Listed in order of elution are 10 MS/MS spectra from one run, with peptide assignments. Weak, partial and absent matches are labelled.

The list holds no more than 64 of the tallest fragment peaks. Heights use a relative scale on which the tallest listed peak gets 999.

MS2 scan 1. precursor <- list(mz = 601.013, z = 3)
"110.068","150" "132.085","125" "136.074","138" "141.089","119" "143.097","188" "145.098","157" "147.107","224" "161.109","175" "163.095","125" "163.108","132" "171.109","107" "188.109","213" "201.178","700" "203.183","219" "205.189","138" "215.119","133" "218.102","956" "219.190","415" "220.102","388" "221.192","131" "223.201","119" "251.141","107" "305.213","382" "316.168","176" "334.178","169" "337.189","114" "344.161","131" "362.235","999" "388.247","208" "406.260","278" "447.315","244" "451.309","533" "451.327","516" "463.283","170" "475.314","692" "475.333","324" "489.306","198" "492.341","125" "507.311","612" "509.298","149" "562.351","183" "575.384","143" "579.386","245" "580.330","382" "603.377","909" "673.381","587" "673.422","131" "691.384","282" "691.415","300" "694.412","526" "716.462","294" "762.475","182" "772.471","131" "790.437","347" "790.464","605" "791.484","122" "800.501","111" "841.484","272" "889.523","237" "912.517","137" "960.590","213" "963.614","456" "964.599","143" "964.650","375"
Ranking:
1. [iTRAQ8plex]-TTPSVVAFN[Deamidated]QK[iTRAQ8plex] (strong)
Mods: an iTRAQ 8-plex tag on the N-terminus, deamidation on N9 and an iTRAQ 8-plex tag on K11
Molecular formula: C67[13C]14H133N19[15N]2O24
Matched intensity: 29%
Bond coverage: 9 of 10
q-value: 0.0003
Observed mass: 1800.017 Da
Fragment ions: y1 +K[iTRAQ8plex] = 451.327, y2 +Q = 579.386, y3 +N[Deamidated] = 694.412, y4 +F = 841.484, y5 +A = 912.517, b1 +[iTRAQ8plex]-T = 406.260, b2 +T = 507.311, b4 +PS = 691.384, b5 +V = 790.464, b6 +V = 889.523, b7 +A = 960.590, y2-NH3 = 562.351, b2-H2O = 489.306, b4-H2O = 673.381, a5 = 762.475, cleaved tag = 305.213

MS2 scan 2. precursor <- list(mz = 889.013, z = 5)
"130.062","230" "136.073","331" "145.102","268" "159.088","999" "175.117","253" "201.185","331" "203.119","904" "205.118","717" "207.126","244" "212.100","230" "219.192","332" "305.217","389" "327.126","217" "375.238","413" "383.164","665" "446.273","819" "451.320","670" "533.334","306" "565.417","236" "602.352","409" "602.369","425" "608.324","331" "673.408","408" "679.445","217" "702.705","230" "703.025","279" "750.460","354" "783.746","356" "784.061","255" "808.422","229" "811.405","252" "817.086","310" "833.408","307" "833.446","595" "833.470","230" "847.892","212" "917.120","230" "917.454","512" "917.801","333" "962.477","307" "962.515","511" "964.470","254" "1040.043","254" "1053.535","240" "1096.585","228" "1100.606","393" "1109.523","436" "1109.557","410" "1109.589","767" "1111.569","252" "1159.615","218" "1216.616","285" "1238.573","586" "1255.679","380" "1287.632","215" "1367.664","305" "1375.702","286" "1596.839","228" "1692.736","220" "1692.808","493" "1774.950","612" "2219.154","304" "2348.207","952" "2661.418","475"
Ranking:
1. [iTRAQ8plex]-LN[Deamidated]AQRPDNRIESEGGYIETWN[Deamidated]PNNQEFEC[Carbamidomethyl]AGVALSR (very weak)
2. [iTRAQ8plex]-LN[Deamidated]AQRPDNRIESEGGYIETWNPNNQEFEC[Carbamidomethyl]AGVALSR with an M+1 precursor (very weak)
3. [iTRAQ8plex]-LN[Deamidated]AQRPDNRIESEGGYIETWNPN[Deamidated]NQEFEC[Carbamidomethyl]AGVALSR (very weak)
4. [iTRAQ8plex]-LN[Deamidated]AQRPDNRLESEGGYIETWNPN[Deamidated]NQEFEC[Carbamidomethyl]AGVALSR (very weak)
Observed mass: 4440.029 Da
Fragment ions for the first candidate: y1 +R = 175.117, y3 +LS = 375.238, y4 +A = 446.273, y6 +GV = 602.369, y7 +A = 673.408, y8 +C[Carbamidomethyl] = 833.446, y9 +E = 962.477, y10 +F = 1109.557, y11 +E = 1238.573, b2 +[iTRAQ8plex]-LN[Deamidated] = 533.334, b7 = 1100.606, b16²⁺ = 1053.535, b16³⁺ = 702.705, b17 +I = 2219.154, b18 +E = 2348.207, b19³⁺ +T = 817.086, b21²⁺ +WN[Deamidated] = 1375.702, b21³⁺ = 917.454, b19-NH3²⁺ = 1216.616, imm Y = 136.073, cleaved tag = 305.217

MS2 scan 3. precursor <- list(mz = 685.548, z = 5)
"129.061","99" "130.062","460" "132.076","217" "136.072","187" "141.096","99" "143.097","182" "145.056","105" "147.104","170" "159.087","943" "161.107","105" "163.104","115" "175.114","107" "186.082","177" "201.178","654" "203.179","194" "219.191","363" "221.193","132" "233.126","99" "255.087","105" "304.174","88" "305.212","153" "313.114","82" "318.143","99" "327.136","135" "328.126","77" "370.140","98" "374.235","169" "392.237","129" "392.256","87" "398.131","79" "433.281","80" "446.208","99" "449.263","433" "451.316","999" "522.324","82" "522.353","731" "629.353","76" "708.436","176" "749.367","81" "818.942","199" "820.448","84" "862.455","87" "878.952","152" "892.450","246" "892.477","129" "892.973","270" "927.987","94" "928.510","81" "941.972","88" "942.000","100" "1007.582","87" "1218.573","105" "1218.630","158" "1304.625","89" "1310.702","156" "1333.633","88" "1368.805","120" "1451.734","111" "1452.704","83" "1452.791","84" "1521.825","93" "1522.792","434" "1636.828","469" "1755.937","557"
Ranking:
1. [iTRAQ8plex]-SGPYGQIFRPDNFVFGQSGAGNNWAK[iTRAQ8plex] with an M+1 precursor (weak)
2. [iTRAQ8plex]-SGPYGQIFRPDNFVFGQSGAGNN[Deamidated]WAK[iTRAQ8plex] (very weak)
3. [iTRAQ8plex]-SGPYGQIFRPDNFVFGQSGAGN[Deamidated]NWAK[iTRAQ8plex] (very weak)
4. [iTRAQ8plex]-SGPYGQIFRPDNFVFGQ[Deamidated]SGAGNNWAK[iTRAQ8plex] (very weak)
Observed mass: 3422.704 Da (M+1 peak)
Fragment ions for the first candidate: y1 +K[iTRAQ8plex] = 451.316, y2 +A = 522.353, y3 +W = 708.436, b1 +[iTRAQ8plex]-S = 392.237, b2 +G = 449.263, b9 = 1310.702, b11 +PD = 1522.792, b12 +N = 1636.828, b13²⁺ +F = 892.450, b14²⁺ +V = 942.000, y15-H2O²⁺ = 941.972, internal GPY = 318.143, cleaved tag = 305.212

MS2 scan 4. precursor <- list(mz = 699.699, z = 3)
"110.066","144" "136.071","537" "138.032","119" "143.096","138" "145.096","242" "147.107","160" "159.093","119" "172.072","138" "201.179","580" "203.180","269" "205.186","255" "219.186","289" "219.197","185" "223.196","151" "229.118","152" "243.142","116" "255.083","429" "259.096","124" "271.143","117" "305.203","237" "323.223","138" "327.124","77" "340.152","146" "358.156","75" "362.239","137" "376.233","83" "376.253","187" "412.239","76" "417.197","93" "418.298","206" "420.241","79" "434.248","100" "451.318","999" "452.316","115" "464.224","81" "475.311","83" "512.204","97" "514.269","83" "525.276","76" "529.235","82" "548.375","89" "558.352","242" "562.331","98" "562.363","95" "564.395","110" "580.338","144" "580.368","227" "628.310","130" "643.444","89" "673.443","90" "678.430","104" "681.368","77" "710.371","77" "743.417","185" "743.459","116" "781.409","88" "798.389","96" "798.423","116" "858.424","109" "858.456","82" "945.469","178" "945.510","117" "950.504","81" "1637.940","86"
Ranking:
1. NGVEEVLGLGALSDYEK[iTRAQ8plex] (very strong)
Mods: an iTRAQ 8-plex tag on K17
Molecular formula: C85[13C]7H149N22[15N]O32
Matched intensity: 23%
Bond coverage: 9 of 16
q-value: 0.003
Observed mass: 2096.075 Da
Fragment ions: y1 +K[iTRAQ8plex] = 451.318, y2 +E = 580.368, y3 +Y = 743.417, y4 +D = 858.456, y5 +S = 945.469, b2 +NG = 172.072, b3 +V = 271.143, b5 +EE = 529.235, b8 +VLG = 798.389, b5-NH3 = 512.204, b10-H2O = 950.504, a3 = 243.142

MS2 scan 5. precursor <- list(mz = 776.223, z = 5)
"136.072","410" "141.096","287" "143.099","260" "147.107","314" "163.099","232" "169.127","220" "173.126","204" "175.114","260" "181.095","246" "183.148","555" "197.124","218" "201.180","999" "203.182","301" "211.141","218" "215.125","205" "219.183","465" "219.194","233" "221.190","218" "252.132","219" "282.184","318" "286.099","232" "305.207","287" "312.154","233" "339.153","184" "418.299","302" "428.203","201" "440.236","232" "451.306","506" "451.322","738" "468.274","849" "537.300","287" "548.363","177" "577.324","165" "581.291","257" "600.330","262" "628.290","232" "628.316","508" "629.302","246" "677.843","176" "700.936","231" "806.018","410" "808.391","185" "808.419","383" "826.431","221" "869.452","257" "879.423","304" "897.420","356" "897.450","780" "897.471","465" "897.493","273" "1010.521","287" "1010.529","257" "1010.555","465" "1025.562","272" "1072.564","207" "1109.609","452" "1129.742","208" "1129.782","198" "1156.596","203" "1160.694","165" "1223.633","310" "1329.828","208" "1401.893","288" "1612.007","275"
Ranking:
1. [iTRAQ8plex]-YC[Carbamidomethyl]PTALVNMISNPVNSTVPIAAEVFK[iTRAQ8plex]K[iTRAQ8plex] with an M+1 precursor (very weak)
2. [iTRAQ8plex]-YC[Carbamidomethyl]PTALVNMISN[Deamidated]PVNSTVPIAAEVFK[iTRAQ8plex]K[iTRAQ8plex] (very weak)
3. [iTRAQ8plex]-YC[Carbamidomethyl]PTALVNMISNPVN[Deamidated]STVPIAAEVFK[iTRAQ8plex]K[iTRAQ8plex] (very weak)
The 1 Da shift has two readings: isotope or deamidation.
Observed mass: 3876.079 Da (M+1 peak)
Fragment ions for the first candidate: y1 +K[iTRAQ8plex] = 451.322, y4 +VFK[iTRAQ8plex] = 1129.742, y6 +AE = 1329.828, y7²⁺ +A = 700.936, y9²⁺ +PI = 806.018, b1 +[iTRAQ8plex]-Y = 468.274, b2 +C[Carbamidomethyl] = 628.316, b5 +PTA = 897.450, b6 +L = 1010.529, b7 +V = 1109.609, b8 +N = 1223.633, b4-H2O = 808.391, b5-H2O = 879.423, a5 = 869.452, internal PIA = 282.184

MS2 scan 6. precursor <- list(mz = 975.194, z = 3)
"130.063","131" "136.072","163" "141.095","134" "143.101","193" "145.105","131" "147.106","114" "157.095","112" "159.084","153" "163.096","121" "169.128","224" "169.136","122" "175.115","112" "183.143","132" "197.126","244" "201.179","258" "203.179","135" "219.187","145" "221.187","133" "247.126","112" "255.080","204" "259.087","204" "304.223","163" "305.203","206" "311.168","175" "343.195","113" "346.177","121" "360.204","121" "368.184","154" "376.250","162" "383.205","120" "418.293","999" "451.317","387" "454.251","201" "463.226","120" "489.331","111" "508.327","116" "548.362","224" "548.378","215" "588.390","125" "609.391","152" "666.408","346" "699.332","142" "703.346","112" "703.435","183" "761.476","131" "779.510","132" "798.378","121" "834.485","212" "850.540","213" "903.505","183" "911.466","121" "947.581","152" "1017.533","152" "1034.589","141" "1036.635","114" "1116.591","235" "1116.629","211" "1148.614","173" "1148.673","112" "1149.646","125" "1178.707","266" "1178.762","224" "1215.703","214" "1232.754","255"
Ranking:
1. [iTRAQ8plex]-IPSWN[Deamidated]NVVLAYEPVWAIGTGK[iTRAQ8plex] (moderate)
2. [iTRAQ8plex]-IPSWNN[Deamidated]VVLAYEPVWAIGTGK[iTRAQ8plex] (very weak)
Localization is not certain.
Observed mass: 2922.560 Da
Fragment ions for the first candidate: y1 +K[iTRAQ8plex] = 451.317, y3 +TG = 609.391, y3²⁺ = 305.203, y4 +G = 666.408, y6 +AI = 850.540, y9 +PVW = 1232.754, b1 +[iTRAQ8plex]-I = 418.293, b5 = 903.505, b6 +N = 1017.533, b7 +V = 1116.591, y5-H2O = 761.476, y9-NH3 = 1215.703

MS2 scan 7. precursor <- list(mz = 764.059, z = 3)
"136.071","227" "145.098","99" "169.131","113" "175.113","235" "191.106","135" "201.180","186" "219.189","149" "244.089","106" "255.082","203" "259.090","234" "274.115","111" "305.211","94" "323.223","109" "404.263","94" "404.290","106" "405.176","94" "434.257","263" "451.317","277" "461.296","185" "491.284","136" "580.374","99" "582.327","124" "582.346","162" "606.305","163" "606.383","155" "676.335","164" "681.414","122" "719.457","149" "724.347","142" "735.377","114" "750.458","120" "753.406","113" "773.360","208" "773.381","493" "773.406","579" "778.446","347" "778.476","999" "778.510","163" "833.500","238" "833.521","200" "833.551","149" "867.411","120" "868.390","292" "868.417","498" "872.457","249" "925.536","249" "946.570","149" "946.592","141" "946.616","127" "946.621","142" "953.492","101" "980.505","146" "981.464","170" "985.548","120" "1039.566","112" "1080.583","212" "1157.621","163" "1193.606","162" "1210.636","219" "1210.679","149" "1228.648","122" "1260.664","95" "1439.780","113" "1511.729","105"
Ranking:
1. [iTRAQ8plex]-EGNFDLVGNNFPVFFIR with an M+1 precursor (weak)
2. [iTRAQ8plex]-EGN[Deamidated]FDLVGNNFPVFFIR (very weak)
The 1 Da shift has two readings: isotope or deamidation.
Observed mass: 2289.155 Da (M+1 peak)
Fragment ions for the first candidate: y4 = 582.346, y5 +V = 681.414, y6 +P = 778.446, y7 +F = 925.536, y8 +N = 1039.566, y10 +GN = 1210.636, b1 +[iTRAQ8plex]-E = 434.257, b2 +G = 491.284, b5 +NFD = 867.411, b6 +L = 980.505, b11 = 1511.729, y10-NH3 = 1193.606, cleaved tag = 305.211, b5+i = 868.417

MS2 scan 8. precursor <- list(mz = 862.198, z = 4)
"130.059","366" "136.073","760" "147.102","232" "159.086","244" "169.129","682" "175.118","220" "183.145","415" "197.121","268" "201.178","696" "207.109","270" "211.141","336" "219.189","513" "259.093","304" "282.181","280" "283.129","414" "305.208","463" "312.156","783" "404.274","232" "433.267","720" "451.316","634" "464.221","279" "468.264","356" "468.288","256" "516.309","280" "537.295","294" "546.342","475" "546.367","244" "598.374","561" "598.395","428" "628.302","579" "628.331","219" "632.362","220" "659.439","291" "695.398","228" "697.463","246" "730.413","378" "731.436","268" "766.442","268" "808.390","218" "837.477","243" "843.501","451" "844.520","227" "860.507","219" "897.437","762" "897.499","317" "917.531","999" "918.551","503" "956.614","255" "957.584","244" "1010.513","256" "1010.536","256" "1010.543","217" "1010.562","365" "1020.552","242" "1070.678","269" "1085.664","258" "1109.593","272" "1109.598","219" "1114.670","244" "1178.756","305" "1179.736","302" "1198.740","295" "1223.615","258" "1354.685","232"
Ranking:
1. [iTRAQ8plex]-YC[Carbamidomethyl]PTALVNMISN[Deamidated]PVNSTVPIAAEVFK[iTRAQ8plex] with an M+1 precursor (very weak)
2. [iTRAQ8plex]-YC[Carbamidomethyl]PTALVNMISNPVN[Deamidated]STVPIAAEVFK[iTRAQ8plex] with an M+1 precursor (very weak)
3. [iTRAQ8plex]-YC[Carbamidomethyl]PTALVNMISN[Deamidated]PVN[Deamidated]STVPIAAEVFK[iTRAQ8plex] (very weak)
The 1 Da shift has two readings: isotope or deamidation.
Observed mass: 3444.763 Da (M+1 peak)
Fragment ions for the first candidate: y1 +K[iTRAQ8plex] = 451.316, y2 +F = 598.395, y3 +V = 697.463, b2 +[iTRAQ8plex]-YC[Carbamidomethyl] = 628.302, b5 +PTA = 897.437, b6 +L = 1010.536, b7 +V = 1109.598, b9 +NM = 1354.685, b4-H2O = 808.390

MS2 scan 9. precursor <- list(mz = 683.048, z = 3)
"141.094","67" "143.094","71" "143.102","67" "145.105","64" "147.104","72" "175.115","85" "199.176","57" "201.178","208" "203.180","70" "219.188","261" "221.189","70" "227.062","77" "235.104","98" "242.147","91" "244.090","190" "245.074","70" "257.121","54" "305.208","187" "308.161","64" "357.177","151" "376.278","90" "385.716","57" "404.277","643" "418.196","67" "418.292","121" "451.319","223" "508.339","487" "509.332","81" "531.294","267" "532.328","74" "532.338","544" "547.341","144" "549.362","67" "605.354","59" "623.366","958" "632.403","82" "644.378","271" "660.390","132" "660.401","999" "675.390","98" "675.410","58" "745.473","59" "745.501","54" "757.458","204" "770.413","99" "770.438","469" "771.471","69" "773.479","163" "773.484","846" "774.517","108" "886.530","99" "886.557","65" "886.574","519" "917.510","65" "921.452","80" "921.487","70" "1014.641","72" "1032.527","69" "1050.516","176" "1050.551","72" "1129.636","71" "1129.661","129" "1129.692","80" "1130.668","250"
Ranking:
1. [iTRAQ8plex]-VQQLLQDFFN[Deamidated]GK[iTRAQ8plex] with an M+1 precursor (strong)
Mods: an iTRAQ 8-plex tag on the N-terminus, deamidation on N10 and an iTRAQ 8-plex tag on K12
Molecular formula: C80[13C]14H148N22[15N]2O26
Matched intensity: 58%
Bond coverage: 11 of 11
Observed mass: 2046.122 Da (M+1 peak)
Fragment ions: y1 +K[iTRAQ8plex] = 451.319, y2 +G = 508.339, y3 +N[Deamidated] = 623.366, y4 +F = 770.438, y4²⁺ = 385.716, y5 +F = 917.510, y6 +D = 1032.527, b1 +[iTRAQ8plex]-V = 404.277, b2 +Q = 532.338, b3 +Q = 660.401, b4 +L = 773.484, b5 +L = 886.574, b6 +Q = 1014.641, b7 +D = 1129.661, y3-H2O = 605.354, a3 = 632.403, internal LQD = 357.177, b7+i = 1130.668

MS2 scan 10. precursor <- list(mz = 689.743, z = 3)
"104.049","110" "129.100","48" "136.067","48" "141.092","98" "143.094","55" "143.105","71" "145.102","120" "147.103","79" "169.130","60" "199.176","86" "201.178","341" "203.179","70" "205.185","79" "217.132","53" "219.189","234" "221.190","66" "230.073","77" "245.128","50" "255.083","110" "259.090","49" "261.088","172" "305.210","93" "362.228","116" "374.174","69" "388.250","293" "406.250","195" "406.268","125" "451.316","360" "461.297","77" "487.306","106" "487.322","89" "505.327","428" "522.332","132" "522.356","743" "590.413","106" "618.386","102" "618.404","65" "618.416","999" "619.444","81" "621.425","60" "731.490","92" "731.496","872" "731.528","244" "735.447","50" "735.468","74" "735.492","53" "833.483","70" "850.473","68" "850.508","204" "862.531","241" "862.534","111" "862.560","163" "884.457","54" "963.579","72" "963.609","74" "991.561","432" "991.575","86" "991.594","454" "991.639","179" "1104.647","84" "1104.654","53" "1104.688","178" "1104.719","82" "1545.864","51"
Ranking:
1. [iTRAQ8plex]-TVLIMELIN[Deamidated]NVAK[iTRAQ8plex] (strong)
Mods: an iTRAQ 8-plex tag on the N-terminus, deamidation on N9 and an iTRAQ 8-plex tag on K13
Molecular formula: C79[13C]14H163N21[15N]2O26S
Matched intensity: 47%
Bond coverage: 12 of 12
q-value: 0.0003
Observed mass: 2066.207 Da
Fragment ions: y1 +K[iTRAQ8plex] = 451.316, y2 +A = 522.356, y3 +V = 621.425, y4 +N = 735.468, y5 +N[Deamidated] = 850.508, y6 +I = 963.579, b1 +[iTRAQ8plex]-T = 406.268, b2 +V = 505.327, b3 +L = 618.416, b4 +I = 731.496, b5 +M = 862.534, b6 +E = 991.575, b7 +L = 1104.654, b11 = 1545.864, y5-NH3 = 833.483, b2-H2O = 487.322, a3 = 590.413, internal ME = 261.088, internal IME = 374.174, cleaved tag = 305.210

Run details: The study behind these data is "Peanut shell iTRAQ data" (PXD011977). Taxonomy: Arachis hypogaea. Experimental condition: run type: fraction series; material: shell; extract: high-pH reversed-phase peptide fraction; itraq channels: mixed treatment conditions. Proteins were digested with trypsin. The instrument was TripleTOF 5600.